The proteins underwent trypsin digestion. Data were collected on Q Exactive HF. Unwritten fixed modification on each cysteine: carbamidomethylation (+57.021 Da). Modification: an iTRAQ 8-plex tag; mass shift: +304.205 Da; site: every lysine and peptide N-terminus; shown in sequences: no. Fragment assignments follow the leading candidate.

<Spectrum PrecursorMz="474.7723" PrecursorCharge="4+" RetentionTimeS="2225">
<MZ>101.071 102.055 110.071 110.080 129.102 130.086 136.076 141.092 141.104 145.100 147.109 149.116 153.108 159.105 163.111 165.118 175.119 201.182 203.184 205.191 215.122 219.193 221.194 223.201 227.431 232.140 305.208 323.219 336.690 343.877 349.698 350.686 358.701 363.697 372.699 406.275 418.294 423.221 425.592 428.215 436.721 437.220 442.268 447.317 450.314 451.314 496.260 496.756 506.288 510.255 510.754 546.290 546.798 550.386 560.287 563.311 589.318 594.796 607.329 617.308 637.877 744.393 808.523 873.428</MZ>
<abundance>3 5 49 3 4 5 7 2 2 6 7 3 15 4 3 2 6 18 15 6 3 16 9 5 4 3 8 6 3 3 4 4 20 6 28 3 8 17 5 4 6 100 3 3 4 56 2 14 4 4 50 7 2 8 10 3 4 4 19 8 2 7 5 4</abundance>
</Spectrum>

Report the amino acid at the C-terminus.
Lysine, written K.

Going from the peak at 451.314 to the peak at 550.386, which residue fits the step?
The two peaks differ by 99.072; this matches valine (V), residue mass 99.068.

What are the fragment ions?
102.06 is immonium E; 110.07 is immonium H; 363.70 is b4-18^2+; 372.70 is b4^2+; 428.22 is b5-18^2+; 437.22 is b5^2+; 451.31 is y1; 506.29 is b2; 510.75 is b6^2+; 550.39 is y2; 560.29 is b7^2+; 589.32 is b3-18; 607.33 is b3; 617.31 is b8^2+; 744.39 is b4; 873.43 is b5

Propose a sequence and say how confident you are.
SNTHEFVNLVK
Match confidence: near certain
Lower-ranked matches: nothing close

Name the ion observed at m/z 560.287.
m/z 560.287 = b7^2+; the first 7 residues (SNTHEFV), charge 2+.

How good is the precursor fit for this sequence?
Theoretical m/z 474.7754; mass error -6.6 ppm.

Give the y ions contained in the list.
y1 and y2.

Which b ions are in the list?
b2, b3, b4, b5, b6, b7 and b8.